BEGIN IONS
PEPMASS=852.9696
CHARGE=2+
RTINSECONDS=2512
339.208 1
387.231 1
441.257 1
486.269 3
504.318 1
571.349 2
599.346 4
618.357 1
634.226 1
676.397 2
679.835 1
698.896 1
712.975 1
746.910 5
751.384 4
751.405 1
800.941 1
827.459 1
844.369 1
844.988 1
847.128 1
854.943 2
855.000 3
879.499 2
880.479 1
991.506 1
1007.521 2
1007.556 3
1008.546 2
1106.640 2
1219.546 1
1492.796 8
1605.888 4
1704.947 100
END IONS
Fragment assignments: 339.208 b4-H2O, 486.269 b5, 571.349 a6, 599.346 b6, 746.910 y14++, 751.384 y7, 1007.521 y9, 1492.796 y14, 1605.888 y15, 1704.947 precursor
Plausible peptides: {"VIGSELVQKYVGEGAR": "highly likely"}
Modifications: none
Elemental formula: C75H125N21O24
Error: +2.4 ppm
Share of listed intensity explained: 79%
Bond coverage: 6 of 15
Protein match: 26S proteasome regulatory subunit 7 homolog A (RPT1A, Q9SSB5)
Position in protein: 233-248

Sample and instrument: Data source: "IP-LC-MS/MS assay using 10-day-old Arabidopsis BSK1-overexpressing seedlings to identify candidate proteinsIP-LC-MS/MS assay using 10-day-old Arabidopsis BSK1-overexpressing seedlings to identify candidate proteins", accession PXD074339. Sampled organism(s): Arabidopsis thaliana. Sample details: material: seedlings; time: 10 days; extract: anti-GFP immunoprecipitation. Protease used: trypsin. Setup: timsTOF Pro, CID.